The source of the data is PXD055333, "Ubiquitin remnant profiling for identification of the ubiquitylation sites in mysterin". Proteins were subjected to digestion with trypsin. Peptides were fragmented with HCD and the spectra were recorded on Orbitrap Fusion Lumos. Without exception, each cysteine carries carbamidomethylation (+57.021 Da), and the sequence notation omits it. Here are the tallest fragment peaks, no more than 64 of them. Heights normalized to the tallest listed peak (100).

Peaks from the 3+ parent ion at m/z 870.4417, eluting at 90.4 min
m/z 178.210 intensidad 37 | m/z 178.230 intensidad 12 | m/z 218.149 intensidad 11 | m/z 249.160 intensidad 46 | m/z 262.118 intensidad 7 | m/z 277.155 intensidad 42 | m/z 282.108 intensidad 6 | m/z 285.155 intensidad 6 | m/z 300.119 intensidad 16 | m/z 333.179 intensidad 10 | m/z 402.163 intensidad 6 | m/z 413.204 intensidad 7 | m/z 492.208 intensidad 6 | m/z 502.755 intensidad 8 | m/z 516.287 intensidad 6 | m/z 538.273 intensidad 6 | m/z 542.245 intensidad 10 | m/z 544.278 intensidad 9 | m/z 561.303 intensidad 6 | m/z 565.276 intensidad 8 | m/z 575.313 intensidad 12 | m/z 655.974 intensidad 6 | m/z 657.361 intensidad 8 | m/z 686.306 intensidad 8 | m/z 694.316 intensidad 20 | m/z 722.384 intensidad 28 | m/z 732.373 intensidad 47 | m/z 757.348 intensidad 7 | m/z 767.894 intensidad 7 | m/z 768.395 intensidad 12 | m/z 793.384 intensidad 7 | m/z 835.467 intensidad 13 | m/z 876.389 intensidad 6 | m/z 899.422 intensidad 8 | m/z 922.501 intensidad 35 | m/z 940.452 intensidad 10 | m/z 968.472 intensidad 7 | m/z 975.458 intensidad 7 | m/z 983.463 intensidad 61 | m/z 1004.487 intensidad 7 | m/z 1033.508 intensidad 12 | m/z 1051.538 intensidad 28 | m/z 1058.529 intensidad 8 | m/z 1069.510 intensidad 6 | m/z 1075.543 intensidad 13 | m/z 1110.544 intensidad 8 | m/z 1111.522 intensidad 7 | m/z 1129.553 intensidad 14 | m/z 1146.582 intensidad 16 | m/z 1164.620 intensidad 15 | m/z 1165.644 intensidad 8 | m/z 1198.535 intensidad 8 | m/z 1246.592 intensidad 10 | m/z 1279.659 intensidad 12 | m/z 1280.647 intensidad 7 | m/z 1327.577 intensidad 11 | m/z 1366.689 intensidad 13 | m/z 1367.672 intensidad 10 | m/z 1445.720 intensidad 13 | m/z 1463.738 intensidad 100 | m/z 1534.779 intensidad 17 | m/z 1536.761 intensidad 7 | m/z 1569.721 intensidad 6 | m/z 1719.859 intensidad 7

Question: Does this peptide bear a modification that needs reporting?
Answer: Yes, modified as follows: a diglycine remnant of ubiquitin on K20.

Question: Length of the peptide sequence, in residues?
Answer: 23 residues.

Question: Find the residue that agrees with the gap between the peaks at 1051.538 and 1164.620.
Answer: The interval measures 113.082 and matches leucine or isoleucine (L/I), residue mass 113.084.

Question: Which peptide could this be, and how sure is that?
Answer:
1) LYIGNLSENAAPSDLESIFK[+114.0429]DAK (firm)

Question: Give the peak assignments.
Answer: 218.149 is y(2); 249.160 is a(2); 277.155 is b(2); 282.108 is int PSD-H2O; 285.155 is int IGN; 300.119 is int PSD; 333.179 is y(3); 402.163 is int SENA; 413.204 is int PSDL; 542.245 is int PSDLE; 544.278 is b(5)-NH3; 561.303 is b(5); 575.313 is y(4); 657.361 is b(6)-NH3; 722.384 is y(5); 732.373 is y(12)^2; 767.894 is y(13)^2; 768.395 is y(13)^2 iso1; 835.467 is y(6); 922.501 is y(7); 968.472 is y(17)^2; 1051.538 is y(8); 1075.543 is b(10); 1110.544 is y(20)^2; 1129.553 is b(11)-NH3; 1146.582 is b(11); 1164.620 is y(9); 1279.659 is y(10); 1366.689 is y(11); 1445.720 is y(12)-H2O; 1463.738 is y(12); 1534.779 is y(13); 1719.859 is y(15)

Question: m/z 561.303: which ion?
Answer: The peak at m/z 561.303 is the ion b(5), which here means the first 5 residues (LYIGN), charge 1+.

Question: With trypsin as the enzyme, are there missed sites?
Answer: There are none.

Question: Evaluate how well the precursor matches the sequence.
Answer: The calculated m/z equals 870.4413; accordingly, the error equals +0.5 ppm.